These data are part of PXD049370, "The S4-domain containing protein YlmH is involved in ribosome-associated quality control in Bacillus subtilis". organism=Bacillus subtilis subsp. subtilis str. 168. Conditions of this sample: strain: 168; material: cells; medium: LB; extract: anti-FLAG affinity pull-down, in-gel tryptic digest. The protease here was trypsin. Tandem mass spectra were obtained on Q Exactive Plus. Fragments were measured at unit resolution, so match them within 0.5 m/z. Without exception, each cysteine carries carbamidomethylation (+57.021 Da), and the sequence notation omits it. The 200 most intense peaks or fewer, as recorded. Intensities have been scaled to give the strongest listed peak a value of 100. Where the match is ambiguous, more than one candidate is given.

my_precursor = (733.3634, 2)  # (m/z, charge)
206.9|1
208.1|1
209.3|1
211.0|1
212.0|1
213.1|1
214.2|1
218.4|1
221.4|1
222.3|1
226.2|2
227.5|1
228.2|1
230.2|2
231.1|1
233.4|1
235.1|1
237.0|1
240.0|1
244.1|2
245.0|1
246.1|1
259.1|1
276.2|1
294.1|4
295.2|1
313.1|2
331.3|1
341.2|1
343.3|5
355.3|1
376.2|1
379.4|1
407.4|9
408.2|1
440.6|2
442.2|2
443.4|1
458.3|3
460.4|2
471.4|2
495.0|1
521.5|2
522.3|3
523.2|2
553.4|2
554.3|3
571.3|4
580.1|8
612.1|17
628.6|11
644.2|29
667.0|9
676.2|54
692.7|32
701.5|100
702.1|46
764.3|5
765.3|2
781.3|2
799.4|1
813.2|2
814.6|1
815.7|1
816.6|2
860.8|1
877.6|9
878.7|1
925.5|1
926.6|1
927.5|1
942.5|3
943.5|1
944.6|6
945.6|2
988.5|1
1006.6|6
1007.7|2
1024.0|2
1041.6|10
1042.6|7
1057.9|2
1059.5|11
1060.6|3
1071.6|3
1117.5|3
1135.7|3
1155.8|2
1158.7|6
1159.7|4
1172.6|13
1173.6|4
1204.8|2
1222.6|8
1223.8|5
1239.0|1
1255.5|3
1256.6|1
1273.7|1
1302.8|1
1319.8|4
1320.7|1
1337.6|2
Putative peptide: DKSEELNKDIM[+15.9949]K
Assignment confidence: confident, 99%
Modifications: oxidation on M11; Calculated monoisotopic mass: 1464.7130 Da; Backbone bonds with an ion: 10 of 11; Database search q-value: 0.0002; Observed mass: 1464.712 Da; Residues the ladder does not order: N7-K8
Fragment assignments: 294.1 (y2); 407.4 (y3); 522.3 (y4); 764.3 (y6); 877.6 (y7); 1006.6 (y8); 1135.7 (y9); 1222.6 (y10); 612.1 (y10²⁺); 676.2 (y11²⁺); 460.4 (b4); 702.1 (b6); 944.6 (b8); 1059.5 (b9); 1172.6 (b10); 1319.8 (b11); 1117.5 (y9-H2O); 1204.8 (y10-H2O); 667.0 (y11-H2O²⁺); 313.1 (b3-H2O); 571.3 (b5-H2O); 1041.6 (b9-H2O); 1155.8 (b10-NH3); 408.2 (y3 M+1); 523.2 (y4 M+1); 765.3 (y6 M+1); 878.7 (y7 M+1); 945.6 (b8 M+1); 1007.7 (y8 M+1); 1060.6 (b9 M+1); 1173.6 (b10 M+1); 1223.8 (y10 M+1); 1320.7 (b11 M+1)